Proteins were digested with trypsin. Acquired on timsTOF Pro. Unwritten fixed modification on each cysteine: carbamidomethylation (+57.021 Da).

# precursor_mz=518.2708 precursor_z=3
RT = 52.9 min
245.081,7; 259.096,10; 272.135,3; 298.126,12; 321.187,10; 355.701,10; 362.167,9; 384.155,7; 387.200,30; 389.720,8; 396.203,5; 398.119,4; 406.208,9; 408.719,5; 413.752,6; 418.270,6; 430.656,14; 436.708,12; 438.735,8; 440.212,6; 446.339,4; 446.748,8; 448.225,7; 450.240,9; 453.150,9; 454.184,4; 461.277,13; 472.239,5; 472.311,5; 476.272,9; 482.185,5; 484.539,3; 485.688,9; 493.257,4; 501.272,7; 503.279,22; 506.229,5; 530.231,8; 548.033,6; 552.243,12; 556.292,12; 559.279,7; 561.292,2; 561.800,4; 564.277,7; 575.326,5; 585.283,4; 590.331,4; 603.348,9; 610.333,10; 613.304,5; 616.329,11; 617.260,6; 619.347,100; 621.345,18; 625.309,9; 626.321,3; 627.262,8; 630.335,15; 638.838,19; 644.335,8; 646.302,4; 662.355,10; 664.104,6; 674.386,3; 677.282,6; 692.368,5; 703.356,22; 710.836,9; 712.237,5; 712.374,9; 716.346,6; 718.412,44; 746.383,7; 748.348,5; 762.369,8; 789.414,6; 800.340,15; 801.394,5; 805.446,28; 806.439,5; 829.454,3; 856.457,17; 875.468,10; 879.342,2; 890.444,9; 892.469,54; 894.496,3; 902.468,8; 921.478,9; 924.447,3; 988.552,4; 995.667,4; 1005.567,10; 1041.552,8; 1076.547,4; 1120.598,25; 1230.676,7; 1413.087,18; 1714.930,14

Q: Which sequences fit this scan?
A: {"EFGVDLSSVTGTGRK": 0.99}

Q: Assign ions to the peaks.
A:
446.748,y9++
461.277,y4
501.272,y5-NH3
503.279,y10++
530.231,b5-H2O
610.333,y12++
619.347,y6
630.335,y13-NH3++
638.838,y13++
703.356,y14-H2O++
712.374,y14++
718.412,y7
748.348,b7
805.446,y8
875.468,y9-NH3
892.469,y9
988.552,y10-NH3
1005.567,y10
1120.598,y11

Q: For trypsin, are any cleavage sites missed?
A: It contains 1, located after R14.